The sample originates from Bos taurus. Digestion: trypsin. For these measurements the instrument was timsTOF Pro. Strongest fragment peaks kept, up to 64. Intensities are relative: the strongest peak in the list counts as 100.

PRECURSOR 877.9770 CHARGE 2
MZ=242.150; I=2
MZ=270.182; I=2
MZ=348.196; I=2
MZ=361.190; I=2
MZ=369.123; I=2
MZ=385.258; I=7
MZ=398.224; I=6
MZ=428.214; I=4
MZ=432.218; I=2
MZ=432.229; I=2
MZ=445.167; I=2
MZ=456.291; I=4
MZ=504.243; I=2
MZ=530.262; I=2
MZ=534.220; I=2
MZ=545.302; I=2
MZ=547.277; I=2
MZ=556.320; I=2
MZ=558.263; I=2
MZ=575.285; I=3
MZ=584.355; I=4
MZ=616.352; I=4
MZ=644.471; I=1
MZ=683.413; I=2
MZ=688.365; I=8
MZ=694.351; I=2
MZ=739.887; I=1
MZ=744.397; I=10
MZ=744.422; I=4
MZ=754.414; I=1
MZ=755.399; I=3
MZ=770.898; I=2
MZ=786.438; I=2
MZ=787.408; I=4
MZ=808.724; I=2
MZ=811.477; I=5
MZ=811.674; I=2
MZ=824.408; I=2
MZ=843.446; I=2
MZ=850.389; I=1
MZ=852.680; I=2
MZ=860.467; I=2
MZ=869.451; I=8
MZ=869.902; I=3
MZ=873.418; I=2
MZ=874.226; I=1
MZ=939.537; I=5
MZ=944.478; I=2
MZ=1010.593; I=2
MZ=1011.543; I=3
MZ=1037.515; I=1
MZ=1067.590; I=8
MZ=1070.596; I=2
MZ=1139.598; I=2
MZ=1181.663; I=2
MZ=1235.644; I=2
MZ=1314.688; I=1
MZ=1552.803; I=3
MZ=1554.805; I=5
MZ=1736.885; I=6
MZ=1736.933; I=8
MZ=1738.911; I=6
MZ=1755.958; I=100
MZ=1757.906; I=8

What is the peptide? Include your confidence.
ALQDFLGAQQVQAPLR
Est. probability: 99%

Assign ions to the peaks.
242.150 [int LGA], 385.258 [y3], 428.214 [b4], 456.291 [y4], 504.243 [int LQDF], 558.263 [b5-NH3], 575.285 [b5], 584.355 [y5], 683.413 [y6], 688.365 [b6], 811.477 [y7], 869.451 [p-NH3++], 939.537 [y8], 944.478 [b9], 1010.593 [y9], 1067.590 [y10], 1552.803 [y14-H2O]

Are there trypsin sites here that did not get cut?
No site was missed.

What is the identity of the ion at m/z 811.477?
Identity of m/z 811.477: y7 - the last 7 residues (QVQAPLR), charge 1+.